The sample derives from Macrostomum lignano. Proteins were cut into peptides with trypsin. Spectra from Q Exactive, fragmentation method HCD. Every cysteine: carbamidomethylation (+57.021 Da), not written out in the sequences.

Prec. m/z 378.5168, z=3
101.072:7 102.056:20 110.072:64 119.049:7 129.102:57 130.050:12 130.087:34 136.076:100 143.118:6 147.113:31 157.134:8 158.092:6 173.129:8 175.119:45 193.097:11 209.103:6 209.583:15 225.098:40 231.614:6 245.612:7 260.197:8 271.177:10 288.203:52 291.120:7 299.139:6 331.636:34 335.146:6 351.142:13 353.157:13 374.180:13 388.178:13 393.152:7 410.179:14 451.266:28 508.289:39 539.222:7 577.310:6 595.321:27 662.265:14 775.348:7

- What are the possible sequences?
  SHQGESGYIR (0.99)

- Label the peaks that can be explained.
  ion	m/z
imm. Y	136.076
imm. H	110.072
y2	288.203
y1	175.119
b2	225.098
y4	508.289
y3	451.266
y5	595.321
imm. E	102.056
b4	410.179
b3	353.157
y2-NH3	271.177
imm. Q	101.072
b4-NH3	393.152
b5	539.222
y1-NH3	158.092
y5-H2O	577.310
b3-H2O	335.146

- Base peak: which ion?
  m/z 136.076 represents imm. Y, namely the immonium ion of tyrosine.